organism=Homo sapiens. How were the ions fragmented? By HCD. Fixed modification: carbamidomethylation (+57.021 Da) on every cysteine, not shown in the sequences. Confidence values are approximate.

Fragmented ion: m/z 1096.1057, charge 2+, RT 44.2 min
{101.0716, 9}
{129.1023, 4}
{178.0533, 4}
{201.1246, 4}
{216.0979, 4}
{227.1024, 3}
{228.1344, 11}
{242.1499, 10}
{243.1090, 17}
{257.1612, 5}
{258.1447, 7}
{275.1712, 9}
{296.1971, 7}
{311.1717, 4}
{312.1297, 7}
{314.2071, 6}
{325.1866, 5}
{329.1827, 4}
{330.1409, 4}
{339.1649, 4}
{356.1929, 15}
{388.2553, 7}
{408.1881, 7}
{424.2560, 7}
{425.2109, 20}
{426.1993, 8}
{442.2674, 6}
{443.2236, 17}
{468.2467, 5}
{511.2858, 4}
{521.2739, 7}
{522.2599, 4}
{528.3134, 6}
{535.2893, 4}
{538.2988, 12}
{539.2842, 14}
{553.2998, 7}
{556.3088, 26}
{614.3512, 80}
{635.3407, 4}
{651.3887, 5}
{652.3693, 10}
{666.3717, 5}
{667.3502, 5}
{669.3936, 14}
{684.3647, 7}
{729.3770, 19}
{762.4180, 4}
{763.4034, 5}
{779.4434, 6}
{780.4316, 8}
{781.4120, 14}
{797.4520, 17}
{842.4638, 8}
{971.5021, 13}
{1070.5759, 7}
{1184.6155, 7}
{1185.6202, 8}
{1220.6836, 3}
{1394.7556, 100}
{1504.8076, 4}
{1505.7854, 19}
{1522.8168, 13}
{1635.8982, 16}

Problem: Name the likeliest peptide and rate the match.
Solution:
* INQSLLQPLNVEIDPEIQK (99%)

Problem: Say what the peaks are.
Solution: 101.0716 [imm. Q] | 129.1023 [y_1-H2O] | 201.1246 [SL internal] | 216.0979 [QS internal] | 227.1024 [PE internal] | 228.1344 [b_2] | 242.1499 [LQ internal] | 243.1090 [NQ internal] | 257.1612 [y_2-H2O] | 258.1447 [y_2-NH3] | 275.1712 [y_2] | 296.1971 [SLL-H2O internal] | 311.1717 [QSL-H2O internal] | 312.1297 [NQS-H2O internal] | 314.2071 [SLL internal] | 325.1866 [PLN internal] | 329.1827 [QSL internal] | 330.1409 [NQS internal] | 339.1649 [b_3-NH3] | 356.1929 [b_3] | 388.2553 [y_3] | 424.2560 [PLNV internal] | 425.2109 [b_4-H2O] | 426.1993 [b_4-NH3] | 442.2674 [QSLL internal] | 443.2236 [b_4] | 468.2467 [PEIQ internal] | 528.3134 [a_5] | 538.2988 [b_5-H2O] | 539.2842 [b_5-NH3] | 553.2998 [PLNVE internal] | 556.3088 [b_5] | 614.3512 [y_5] | 651.3887 [b_6-H2O] | 652.3693 [b_6-NH3] | 669.3936 [b_6] | 729.3770 [y_6] | 779.4434 [b_7-H2O] | 780.4316 [b_7-NH3] | 797.4520 [b_7] | 842.4638 [y_7] | 971.5021 [y_8] | 1070.5759 [y_9] | 1184.6155 [y_10] | 1185.6202 [y_10 iso1] | 1394.7556 [y_12] | 1504.8076 [y_13-H2O] | 1505.7854 [y_13-NH3] | 1522.8168 [y_13] | 1635.8982 [y_14]

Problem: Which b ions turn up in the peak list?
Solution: b2, b3, b4, b5, b6 and b7.

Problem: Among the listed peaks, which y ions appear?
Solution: y2, y3, y5, y6, y7, y8, y9, y10, y12, y13 and y14.

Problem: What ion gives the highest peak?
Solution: The identity of the m/z 1394.7556 peak is y_12: the last 12 residues (PLNVEIDPEIQK), charge 1+.

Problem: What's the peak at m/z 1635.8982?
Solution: m/z 1635.8982 = y_14; the last 14 residues (LQPLNVEIDPEIQK), charge 1+.